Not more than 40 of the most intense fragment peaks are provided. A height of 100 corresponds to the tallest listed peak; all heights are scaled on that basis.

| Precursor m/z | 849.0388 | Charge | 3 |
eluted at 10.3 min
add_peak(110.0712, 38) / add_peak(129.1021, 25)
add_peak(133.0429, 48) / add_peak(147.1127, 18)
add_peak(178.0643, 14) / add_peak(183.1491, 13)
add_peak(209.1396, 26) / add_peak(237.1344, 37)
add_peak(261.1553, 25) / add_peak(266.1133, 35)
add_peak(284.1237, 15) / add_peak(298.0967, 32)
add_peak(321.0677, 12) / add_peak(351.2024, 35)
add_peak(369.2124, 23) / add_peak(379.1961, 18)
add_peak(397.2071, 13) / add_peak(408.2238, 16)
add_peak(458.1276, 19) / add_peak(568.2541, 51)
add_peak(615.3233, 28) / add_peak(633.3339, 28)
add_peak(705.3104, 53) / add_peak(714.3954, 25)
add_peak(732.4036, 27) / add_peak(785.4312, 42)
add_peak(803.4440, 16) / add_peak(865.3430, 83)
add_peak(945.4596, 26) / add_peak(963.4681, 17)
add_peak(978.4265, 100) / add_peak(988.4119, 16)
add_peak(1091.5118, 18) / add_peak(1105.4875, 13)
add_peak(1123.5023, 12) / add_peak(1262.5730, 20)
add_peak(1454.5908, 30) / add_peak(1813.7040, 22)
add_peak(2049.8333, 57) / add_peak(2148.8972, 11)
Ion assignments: Imm-H (110.07); y1-18 (129.10); Imm-C(cam) (133.04); y1 (147.11); internal VH-28 (209.14); internal VH (237.13); y2 (261.16); b3-18 (266.11); b3 (284.12); internal C(+57.02)H (298.10); internal C(+57.02)C(+57.02) (321.07); a4 (369.21); b4-18 (379.20); b4 (397.21); y3 (408.22); internal C(+57.02)HC(+57.02) (458.13); y4 (568.25); b6-18 (615.32); b6 (633.33); y5 (705.31); b7-18 (714.40); b7 (732.40); b8-18 (785.43); b8 (803.44); y6 (865.34); b9-18 (945.46); b9 (963.47); y7 (978.43); y8 (1091.51); b10-18 (1105.49); b10 (1123.50); y10 (1262.57); b13 (1454.59); y14 (1813.70); y16 (2049.83); y17 (2148.90)
Top hit: EGPLVHVAC(+57.02)C(+57.02)C(+57.02)GNILC(+57.02)HC(+57.02)FNK [99%]
Formula: C105H165N33O31S5
Calculated monoisotopic mass: 2544.0953 Da
Precursor error: -0.3 ppm
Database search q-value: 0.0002
Observed mass: 2544.095 Da

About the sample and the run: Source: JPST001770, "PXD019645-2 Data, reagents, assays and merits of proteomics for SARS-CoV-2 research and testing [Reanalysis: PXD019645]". For digestion, trypsin was used. Mass spectrometer used: Orbitrap Fusion Lumos.